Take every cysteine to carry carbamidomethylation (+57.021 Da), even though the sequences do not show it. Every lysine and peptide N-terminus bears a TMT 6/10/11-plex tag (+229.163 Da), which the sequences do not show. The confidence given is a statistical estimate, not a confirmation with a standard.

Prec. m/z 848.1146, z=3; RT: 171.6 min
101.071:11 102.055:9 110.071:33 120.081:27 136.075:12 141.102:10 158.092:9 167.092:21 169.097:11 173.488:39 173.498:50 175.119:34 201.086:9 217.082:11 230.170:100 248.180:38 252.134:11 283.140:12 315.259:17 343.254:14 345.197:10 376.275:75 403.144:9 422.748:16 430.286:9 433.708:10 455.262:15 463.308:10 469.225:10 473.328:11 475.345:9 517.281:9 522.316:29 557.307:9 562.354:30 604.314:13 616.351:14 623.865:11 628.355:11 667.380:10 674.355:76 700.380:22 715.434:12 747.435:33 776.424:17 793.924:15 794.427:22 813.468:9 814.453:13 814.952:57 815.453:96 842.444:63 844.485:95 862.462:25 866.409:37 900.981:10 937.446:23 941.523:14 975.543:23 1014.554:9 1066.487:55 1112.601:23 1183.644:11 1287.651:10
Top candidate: DLTDPAPATTFAHLDATTVLSR
How sure: highly likely
Elemental formula: C109[13C]4H181N28[15N]O37; Theoretical neutral mass: 2541.3278 Da; Share of listed intensity explained: 31%; Bonds covered: 9 of 21; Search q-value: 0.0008; Residues the ladder does not order: L2-D4, P5-A6, P7-F11, A16-S21
Assignments: 110.071 is H immonium | 120.081 is F immonium | 158.092 is y1-17 | 175.119 is y1 | 230.170 is intact tag | 345.197 is b1 | 430.286 is a2 | 674.355 is b4 | 747.435 is y7 | 814.453 is a6 | 842.444 is b6 | 862.462 is y8 | 975.543 is y9 | 1112.601 is y10 | 1183.644 is y11

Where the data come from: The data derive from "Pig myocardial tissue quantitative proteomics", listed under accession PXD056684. The sample material stems from Sus scrofa domesticus. Sample details: strain: Large White; material: myocardial tissue. Protease: trypsin. Mass spectrometer Orbitrap Fusion, fragmentation HCD.